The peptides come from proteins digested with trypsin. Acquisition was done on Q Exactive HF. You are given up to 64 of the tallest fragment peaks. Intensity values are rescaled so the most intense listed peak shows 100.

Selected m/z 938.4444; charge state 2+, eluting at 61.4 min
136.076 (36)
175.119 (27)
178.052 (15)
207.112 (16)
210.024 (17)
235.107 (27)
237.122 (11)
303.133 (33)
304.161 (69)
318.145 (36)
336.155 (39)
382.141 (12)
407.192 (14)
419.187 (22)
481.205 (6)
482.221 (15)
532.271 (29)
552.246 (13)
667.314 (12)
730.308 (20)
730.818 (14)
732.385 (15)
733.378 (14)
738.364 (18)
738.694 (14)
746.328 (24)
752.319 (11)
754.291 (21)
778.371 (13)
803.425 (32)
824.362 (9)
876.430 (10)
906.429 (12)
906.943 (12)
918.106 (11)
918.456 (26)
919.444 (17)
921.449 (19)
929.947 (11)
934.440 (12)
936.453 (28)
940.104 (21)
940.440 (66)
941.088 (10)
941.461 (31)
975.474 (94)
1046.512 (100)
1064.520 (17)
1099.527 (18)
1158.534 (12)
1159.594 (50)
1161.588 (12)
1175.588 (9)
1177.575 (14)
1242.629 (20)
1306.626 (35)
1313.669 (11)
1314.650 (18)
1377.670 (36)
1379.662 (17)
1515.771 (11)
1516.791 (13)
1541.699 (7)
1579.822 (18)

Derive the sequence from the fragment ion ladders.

The precursor sits at m/z 938.4444 with charge 2+, so the neutral mass is 1874.874 Da.

y series | from C-terminus | start H2O + H+ (19.018):
y1 175.119: +156.101 = R
y2 304.161: +129.042 = E
y3 419.187: +115.026 = D
y4 532.271: +113.084 = L/I
y6 732.385: +200.114 = a gap that fits L/I + S, or T + V (order open)
y7 803.425: +71.040 = A
y8 918.456: +115.031 = D
y9 975.474: +57.018 = G
y10 1046.512: +71.038 = A
y11 1159.594: +113.082 = L/I
y12 1306.626: +147.032 = M(+15.99)
y13 1377.670: +71.044 = A
From the last y ion to the whole peptide (MH+): 498.21 = a stretch that the mass alone does not identify

The b ions, taken from the N-terminus, build up from a proton (1.007):
b2 235.107: +234.100 = a gap that fits A + Y, or F + S, or H + P (order open)
b3 336.155: +101.048 = T

Given the precursor mass, the b ion at 336.155 and the y ion at 1377.670 break bonds that are 163.06 apart: Y

That gives (234.100 Da)TYAM[+15.9949]LAGDA(200.114 Da)LDER; these steps do not settle the rest. L stands for leucine or isoleucine, which have the same mass.

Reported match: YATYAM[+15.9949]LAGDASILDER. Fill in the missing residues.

Gap 234.100 -> YA (234.100)
Gap 200.114 -> SI (200.116)
Calculated mass 1874.872 Da; observed 1874.874 Da.

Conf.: almost certain, 99%
Ions assigned: Y immonium 136.076, y1 175.119, a2 207.112, b2 235.107, y2 304.161, b3-18 318.145, b3 336.155, internal YAM[+15.9949] 382.141, internal ATYA 407.192, y3 419.187, b4-18 481.205, y4 532.271, b5-18 552.246, y6 732.385, y7 803.425, y8 918.456, y9 975.474, y10 1046.512, y11 1159.594, y12-64 1242.629, y12 1306.626, y13-64 1313.669, y13 1377.670